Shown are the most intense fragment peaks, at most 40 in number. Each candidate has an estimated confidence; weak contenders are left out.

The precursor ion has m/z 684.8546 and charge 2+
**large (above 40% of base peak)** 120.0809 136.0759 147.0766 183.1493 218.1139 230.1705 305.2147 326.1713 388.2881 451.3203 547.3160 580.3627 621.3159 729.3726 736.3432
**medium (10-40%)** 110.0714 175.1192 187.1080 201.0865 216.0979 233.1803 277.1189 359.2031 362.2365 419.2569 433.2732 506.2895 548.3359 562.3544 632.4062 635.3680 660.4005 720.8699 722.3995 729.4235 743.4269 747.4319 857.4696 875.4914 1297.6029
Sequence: (+304.21)-QNLSQFEAQ
Chance of being right: 0.99
Formula: C53[13C]7H94N14[15N]2O20; From protein: Cleavage and polyadenylation specificity factor subunit 7 (CPSF7, Q8N684); Position in protein: 163-171
Fragment annotation: y1 at 147.0766, y2 at 218.1139, b1 at 433.2732, b2 at 547.3160, b3 at 660.4005, b4 at 747.4319, b5 at 875.4914, y2-NH3 at 201.0865, b4-H2O at 729.4235, a3 at 632.4062, imm. F at 120.0809, whole tag at 305.2147

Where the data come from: The specimen is from Homo sapiens. Sample conditions: strain: LNCaP; material: nuclear lysate. Protease for the digest: trypsin. Recorded with HCD fragmentation (instrument: Orbitrap Exploris 480).